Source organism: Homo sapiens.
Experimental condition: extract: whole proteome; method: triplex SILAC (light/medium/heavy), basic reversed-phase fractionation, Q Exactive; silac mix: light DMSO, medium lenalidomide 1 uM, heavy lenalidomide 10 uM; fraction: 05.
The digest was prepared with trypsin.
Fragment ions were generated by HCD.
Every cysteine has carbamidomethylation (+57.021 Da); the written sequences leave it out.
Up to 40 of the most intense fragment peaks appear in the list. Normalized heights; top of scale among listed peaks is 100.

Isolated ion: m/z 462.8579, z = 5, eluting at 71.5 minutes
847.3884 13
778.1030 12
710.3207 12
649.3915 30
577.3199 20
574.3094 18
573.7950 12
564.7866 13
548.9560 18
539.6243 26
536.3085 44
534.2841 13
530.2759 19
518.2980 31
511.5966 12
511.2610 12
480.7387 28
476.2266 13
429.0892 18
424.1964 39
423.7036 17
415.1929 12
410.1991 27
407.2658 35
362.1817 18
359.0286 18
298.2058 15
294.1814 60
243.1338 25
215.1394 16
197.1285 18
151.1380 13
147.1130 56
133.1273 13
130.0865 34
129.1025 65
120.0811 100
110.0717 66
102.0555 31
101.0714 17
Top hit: QIHNFSHLVSKQELLELFK
Match confidence: 90%
PTMs: none
Monoisotopic mass: 2309.2532 Da
Intensity explained: 73%
Bonds covered: 5 of 18
Precursor neutral mass: 2309.253 Da
Order not shown by the fragments: Q1-L14
Interpreted peaks: 147.11 y1, 294.18 y2, 407.27 y3, 536.31 y4, 649.39 y5, 129.10 y1-H2O, 130.09 y1-NH3, 518.30 y4-H2O, 362.18 b3-NH3, 476.23 b4-NH3, 710.32 b6-NH3, 847.39 b7-NH3, 423.70 b7-H2O 2+, 424.20 b7-NH3 2+, 480.74 b8-NH3 2+, 530.28 b9-NH3 2+, 101.07 a1, 215.14 internal EL-CO, 243.13 internal EL, 102.06 imm(E), 110.07 imm(H), 120.08 imm(F)